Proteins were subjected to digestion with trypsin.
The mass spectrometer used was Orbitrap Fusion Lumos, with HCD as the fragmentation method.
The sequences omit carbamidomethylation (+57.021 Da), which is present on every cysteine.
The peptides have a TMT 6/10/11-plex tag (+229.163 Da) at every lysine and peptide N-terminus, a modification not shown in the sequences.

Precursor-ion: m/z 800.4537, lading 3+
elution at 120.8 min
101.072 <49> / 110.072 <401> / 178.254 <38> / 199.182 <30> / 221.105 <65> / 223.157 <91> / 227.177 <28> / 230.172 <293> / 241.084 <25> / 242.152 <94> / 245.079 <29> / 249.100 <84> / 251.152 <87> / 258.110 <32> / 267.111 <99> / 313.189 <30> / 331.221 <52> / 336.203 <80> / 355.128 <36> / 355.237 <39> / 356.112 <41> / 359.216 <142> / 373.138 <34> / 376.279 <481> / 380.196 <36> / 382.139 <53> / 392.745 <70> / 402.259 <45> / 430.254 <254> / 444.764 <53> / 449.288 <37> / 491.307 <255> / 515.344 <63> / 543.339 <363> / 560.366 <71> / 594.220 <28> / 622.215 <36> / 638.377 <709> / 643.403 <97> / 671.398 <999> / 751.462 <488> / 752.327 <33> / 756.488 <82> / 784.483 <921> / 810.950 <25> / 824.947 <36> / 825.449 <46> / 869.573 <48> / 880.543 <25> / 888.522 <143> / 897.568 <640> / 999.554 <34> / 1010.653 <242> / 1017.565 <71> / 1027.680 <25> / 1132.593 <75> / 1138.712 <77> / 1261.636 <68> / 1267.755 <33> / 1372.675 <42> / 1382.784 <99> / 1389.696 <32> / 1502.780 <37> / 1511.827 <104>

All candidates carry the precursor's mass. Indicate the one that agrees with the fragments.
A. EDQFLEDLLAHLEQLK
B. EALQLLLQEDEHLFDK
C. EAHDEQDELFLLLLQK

Best fit: B

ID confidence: 0.99
Labelled peaks: imm. Q (101.072) | imm. H (110.072) | internal-LL-CO (199.182) | internal-HL-CO (223.157) | internal-LL (227.177) | cleaved tag (230.172) | internal-LQ (242.152) | internal-ED (245.079) | internal-EH-H2O (249.100) | internal-HL (251.152) | internal-QE (258.110) | internal-EH (267.111) | internal-ALQ (313.189) | a1+ (331.221) | internal-QED-H2O (355.128) | internal-LQL (355.237) | b1+ (359.216) | internal-QED (373.138) | y1+ (376.279) | internal-EHL (380.196) | internal-DEH (382.139) | a2+ (402.259) | b2+ (430.254) | y5++ (444.764) | y2+ (491.307) | a3+ (515.344) | b3+ (543.339) | y3+ (638.377) | a4+ (643.403) | b4+ (671.398) | y4+ (751.462) | a5+ (756.488) | b5+ (784.483) | b12++ (824.947) | b12++ isotope (825.449) | a6+ (869.573) | b6-NH3+ (880.543) | y5+ (888.522) | b6+ (897.568) | y6-H2O+ (999.554) | b7+ (1010.653) | y6+ (1017.565) | y7+ (1132.593) | b8+ (1138.712) | y8+ (1261.636) | b9+ (1267.755) | y9-NH3+ (1372.675) | b10+ (1382.784) | y9+ (1389.696) | y10+ (1502.780) | b11+ (1511.827)